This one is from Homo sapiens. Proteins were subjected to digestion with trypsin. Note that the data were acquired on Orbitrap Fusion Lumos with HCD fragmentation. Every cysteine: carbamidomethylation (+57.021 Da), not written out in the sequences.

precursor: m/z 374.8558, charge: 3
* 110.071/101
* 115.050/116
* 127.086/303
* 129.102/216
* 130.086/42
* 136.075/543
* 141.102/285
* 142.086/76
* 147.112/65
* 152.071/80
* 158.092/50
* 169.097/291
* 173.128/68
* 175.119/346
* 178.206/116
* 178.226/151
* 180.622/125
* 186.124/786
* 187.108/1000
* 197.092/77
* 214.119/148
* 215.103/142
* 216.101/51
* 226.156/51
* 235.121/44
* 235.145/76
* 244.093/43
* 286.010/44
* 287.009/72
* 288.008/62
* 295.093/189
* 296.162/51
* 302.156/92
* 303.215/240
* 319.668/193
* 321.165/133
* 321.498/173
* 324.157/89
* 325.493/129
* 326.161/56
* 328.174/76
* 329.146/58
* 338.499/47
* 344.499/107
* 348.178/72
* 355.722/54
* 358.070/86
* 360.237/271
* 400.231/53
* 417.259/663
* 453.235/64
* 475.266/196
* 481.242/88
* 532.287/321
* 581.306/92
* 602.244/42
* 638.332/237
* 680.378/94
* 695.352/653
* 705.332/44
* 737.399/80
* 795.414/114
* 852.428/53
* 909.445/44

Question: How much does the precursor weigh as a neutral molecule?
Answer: Subtract 1.00728 from the m/z and multiply the result by 3: 1121.546 Da.

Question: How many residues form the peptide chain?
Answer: Number of residues: 8.

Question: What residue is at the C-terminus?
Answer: It is arginine (R).

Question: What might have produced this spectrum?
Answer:
- NVDVYDK[GG]R (confidence 99%)

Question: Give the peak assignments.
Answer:
y1 175.119
y2 417.259
y3 532.287
y4 695.352
y4++ 348.178
y6 909.445
b2 214.119
b3 329.146
y1-NH3 158.092
y2-NH3 400.231
b2-NH3 197.092
a2 186.124
Imm-Y 136.075

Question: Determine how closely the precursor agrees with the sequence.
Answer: The calculated value is m/z 374.8561, and the resulting error is -0.9 ppm.

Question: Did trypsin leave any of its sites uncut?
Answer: None present.

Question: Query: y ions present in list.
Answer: y1, y2, y3, y4 and y6.